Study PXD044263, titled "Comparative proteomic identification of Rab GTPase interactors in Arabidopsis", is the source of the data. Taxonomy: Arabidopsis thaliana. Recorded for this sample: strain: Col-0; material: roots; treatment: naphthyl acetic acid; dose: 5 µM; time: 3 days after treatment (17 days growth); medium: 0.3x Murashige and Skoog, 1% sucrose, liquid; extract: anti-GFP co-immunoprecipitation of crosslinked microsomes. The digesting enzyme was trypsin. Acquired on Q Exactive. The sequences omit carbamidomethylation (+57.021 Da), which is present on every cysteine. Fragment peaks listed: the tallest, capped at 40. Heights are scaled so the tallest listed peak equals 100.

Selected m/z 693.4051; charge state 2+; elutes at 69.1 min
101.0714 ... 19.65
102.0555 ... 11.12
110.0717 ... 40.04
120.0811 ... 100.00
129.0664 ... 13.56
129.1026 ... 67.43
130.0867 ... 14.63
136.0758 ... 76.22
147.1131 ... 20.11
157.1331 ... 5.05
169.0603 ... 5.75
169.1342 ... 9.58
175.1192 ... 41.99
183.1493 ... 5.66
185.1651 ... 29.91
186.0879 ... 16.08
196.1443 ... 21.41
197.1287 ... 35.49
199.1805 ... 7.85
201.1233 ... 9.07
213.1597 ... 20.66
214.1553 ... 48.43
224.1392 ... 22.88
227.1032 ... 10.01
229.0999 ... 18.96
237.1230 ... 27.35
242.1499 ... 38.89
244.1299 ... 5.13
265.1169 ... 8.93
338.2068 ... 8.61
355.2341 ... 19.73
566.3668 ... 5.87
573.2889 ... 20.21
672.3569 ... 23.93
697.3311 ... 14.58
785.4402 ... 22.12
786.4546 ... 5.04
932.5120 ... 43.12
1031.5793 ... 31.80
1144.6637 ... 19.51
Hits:
1) QLIVFLVHNFR	firm
Calculated monoisotopic mass: 1384.7979 Da; Error: -1.7 ppm; Matched intensity: 57%; Cleavages seen: 7 of 10; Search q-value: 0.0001; Neutral mass: 1384.796 Da
Peaks accounted for: 101.0714 [a1], 110.0717 [H immonium], 120.0811 [F immonium], 175.1192 [y1], 185.1651 [IV-CO internal], 213.1597 [IV internal], 214.1553 [a2], 224.1392 [b2-H2O], 242.1499 [b2], 338.2068 [b3-NH3], 355.2341 [b3], 573.2889 [y4], 672.3569 [y5], 785.4402 [y6], 932.5120 [y7], 1031.5793 [y8], 1144.6637 [y9]